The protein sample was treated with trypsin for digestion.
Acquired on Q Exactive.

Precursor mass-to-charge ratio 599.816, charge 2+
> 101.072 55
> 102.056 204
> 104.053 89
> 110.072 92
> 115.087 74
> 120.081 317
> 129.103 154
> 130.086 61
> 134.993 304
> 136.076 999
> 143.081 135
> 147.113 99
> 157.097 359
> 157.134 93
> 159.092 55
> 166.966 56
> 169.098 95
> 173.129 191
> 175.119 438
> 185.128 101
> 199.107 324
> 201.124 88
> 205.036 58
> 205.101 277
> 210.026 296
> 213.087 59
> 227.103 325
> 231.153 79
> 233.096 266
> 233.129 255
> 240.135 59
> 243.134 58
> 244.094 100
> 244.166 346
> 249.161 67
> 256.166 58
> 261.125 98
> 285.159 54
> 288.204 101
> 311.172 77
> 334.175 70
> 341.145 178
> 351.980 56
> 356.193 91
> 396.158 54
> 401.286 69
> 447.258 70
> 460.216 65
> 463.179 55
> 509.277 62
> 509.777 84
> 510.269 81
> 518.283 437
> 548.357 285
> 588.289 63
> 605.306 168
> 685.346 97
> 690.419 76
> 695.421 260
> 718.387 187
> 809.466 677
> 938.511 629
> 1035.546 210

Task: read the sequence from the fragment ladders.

Precursor neutral mass is 1197.617 Da (m/z 599.816, charge state 2+).

y ladder from the C-terminus, baseline water + proton = 19.018:
y1 175.119: +156.101 = R
y2 288.204: +113.085 = L/I
y3 401.286: +113.082 = L/I
y4 548.357: +147.071 = F
y5 695.421: +147.064 = F
y6 809.466: +114.045 = N
y7 938.511: +129.045 = E
From the end of the y ladder to the whole peptide (MH+): 260.11 = possibly L/I + M(+15.99), or P + Y (order not shown)

From these steps alone: (260.11 Da)ENFFLLR. L = Leu or Ile.

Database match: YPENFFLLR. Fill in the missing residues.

- YP: calculated 260.116, observed 260.11
Peptide mass: 1197.618 Da (calculated).

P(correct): 0.99
Interpreted peaks:
102.056 immonium E
120.081 immonium F
136.076 immonium Y
175.119 y_1+
199.107 int PE-CO
227.103 int PE
233.129 a_2+
244.094 int EN
261.125 b_2+
288.204 y_2+
341.145 int PEN
401.286 y_3+
509.277 y_8-H2O++
509.777 y_8-NH3++
518.283 y_8++
548.357 y_4+
695.421 y_5+
809.466 y_6+
938.511 y_7+